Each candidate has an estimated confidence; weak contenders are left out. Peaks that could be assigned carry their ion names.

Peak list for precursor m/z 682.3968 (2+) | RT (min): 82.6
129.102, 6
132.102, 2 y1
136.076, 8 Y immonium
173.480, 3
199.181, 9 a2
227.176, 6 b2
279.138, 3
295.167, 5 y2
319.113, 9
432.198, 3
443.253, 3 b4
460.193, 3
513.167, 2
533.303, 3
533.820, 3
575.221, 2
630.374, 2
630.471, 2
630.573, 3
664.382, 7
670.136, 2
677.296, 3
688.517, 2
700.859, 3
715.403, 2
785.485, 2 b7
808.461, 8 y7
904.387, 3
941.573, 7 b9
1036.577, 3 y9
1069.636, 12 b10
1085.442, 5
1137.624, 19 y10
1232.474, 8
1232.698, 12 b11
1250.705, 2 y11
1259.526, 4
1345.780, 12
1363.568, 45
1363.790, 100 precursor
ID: ILTDITKGVQYL (prob. 99%)
Chemical formula: C63H106N14O19
Monoisotopic mass: 1362.7759 Da
Precursor mass error: +2.3 ppm
Bonds covered: 9 of 11
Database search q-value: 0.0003
Source protein: Elongation factor 2 (EEF2, P13639)
Neutral mass: 1362.779 Da

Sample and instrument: Sample: Homo sapiens. Sample details: run type: fraction series; strain: SK-N-MC expressing HLA-A*02:01; material: cells; health: Ewing sarcoma; treatment: untreated; extract: HLA class I peptides (bb7.2 immunoprecipitation); fraction: 7. There was no protease digestion in this experiment. MS/MS acquired on Orbitrap Fusion.